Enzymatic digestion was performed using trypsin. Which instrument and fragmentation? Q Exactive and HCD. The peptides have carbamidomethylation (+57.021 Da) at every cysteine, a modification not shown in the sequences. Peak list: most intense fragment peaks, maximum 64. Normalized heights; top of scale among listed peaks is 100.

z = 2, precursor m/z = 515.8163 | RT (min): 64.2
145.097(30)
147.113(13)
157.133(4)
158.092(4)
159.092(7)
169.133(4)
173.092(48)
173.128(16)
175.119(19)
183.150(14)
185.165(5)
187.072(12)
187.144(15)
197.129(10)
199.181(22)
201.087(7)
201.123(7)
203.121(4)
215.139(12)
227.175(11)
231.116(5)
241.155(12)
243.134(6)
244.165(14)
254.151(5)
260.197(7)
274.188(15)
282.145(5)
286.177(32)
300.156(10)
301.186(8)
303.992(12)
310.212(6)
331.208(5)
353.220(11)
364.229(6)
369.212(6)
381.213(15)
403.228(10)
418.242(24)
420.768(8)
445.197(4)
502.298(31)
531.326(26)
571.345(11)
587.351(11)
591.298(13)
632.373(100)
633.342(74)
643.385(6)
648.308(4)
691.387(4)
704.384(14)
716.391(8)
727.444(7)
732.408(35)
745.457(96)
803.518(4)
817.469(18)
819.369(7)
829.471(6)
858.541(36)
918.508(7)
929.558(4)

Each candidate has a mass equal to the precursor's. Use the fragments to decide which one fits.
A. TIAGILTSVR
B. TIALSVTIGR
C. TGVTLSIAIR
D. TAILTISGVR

D, peptide TAILTISGVR. The b and y ion matches total 5 for A, 5 for B, 1 for C and 10 for D.

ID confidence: very strong
Assigned peaks: 145.10 (a2); 158.09 (y1-NH3); 173.09 (b2); 173.13 (internal IS-CO); 175.12 (y1); 187.14 (internal LT-CO); 197.13 (internal LT-H2O); 199.18 (internal IL-CO); 201.12 (internal IS); 215.14 (internal LT); 227.18 (internal IL); 274.19 (y2); 286.18 (b3); 331.21 (y3); 364.23 (y7-H2O 2+); 418.24 (y4); 420.77 (y8-H2O 2+); 531.33 (y5); 632.37 (y6); 727.44 (y7-H2O); 745.46 (y7); 858.54 (y8)
Probably co-isolated: EGLVMVEVR, charge 2, m/z 516.28; its peaks: 187.07 (b2); 300.16 (b3); 403.23 (y3); 502.30 (y4); 633.34 (y5); 732.41 (y6)